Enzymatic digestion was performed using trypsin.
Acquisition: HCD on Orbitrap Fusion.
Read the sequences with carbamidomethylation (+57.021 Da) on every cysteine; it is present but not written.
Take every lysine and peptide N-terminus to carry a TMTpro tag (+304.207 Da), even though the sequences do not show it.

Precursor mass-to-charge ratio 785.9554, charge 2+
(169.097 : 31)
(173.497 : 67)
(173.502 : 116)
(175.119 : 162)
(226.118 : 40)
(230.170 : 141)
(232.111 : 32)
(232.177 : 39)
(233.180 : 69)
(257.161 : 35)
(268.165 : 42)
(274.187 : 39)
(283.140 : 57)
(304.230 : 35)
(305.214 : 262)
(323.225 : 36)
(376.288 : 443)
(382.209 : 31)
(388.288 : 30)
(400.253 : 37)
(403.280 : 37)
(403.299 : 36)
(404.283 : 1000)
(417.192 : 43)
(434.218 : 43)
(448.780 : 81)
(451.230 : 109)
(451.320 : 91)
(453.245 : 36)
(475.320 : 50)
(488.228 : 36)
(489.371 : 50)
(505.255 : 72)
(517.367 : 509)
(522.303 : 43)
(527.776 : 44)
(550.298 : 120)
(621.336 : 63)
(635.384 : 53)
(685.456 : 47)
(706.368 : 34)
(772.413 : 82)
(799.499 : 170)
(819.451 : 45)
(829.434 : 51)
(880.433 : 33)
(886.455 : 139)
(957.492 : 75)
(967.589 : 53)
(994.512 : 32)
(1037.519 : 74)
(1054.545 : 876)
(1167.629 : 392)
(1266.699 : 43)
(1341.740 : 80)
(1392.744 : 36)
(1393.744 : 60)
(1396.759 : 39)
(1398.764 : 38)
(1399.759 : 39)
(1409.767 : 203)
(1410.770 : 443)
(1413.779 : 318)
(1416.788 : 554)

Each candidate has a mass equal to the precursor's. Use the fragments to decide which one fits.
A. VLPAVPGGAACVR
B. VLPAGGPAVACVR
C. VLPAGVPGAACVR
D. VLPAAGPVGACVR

VLPAGGPAVACVR, option B.

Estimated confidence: very strong
Identified fragments: 175.119 (y1); 274.187 (y2); 434.218 (y3); 505.255 (y4); 772.413 (y7); 829.434 (y8); 886.455 (y9); 957.492 (y10); 1054.545 (y11); 527.776 (y11++); 1167.629 (y12); 404.283 (b1); 517.367 (b2); 685.456 (b4); 799.499 (b6); 967.589 (b8); 257.161 (y2-NH3); 417.192 (y3-NH3); 488.228 (y4-NH3); 1037.519 (y11-NH3); 376.288 (a1); 489.371 (a2); 169.097 (int PA); 226.118 (int PAG); 268.165 (int PAV); 283.140 (int PAGG); 451.230 (int PAGGPA); 305.214 (cleaved tag)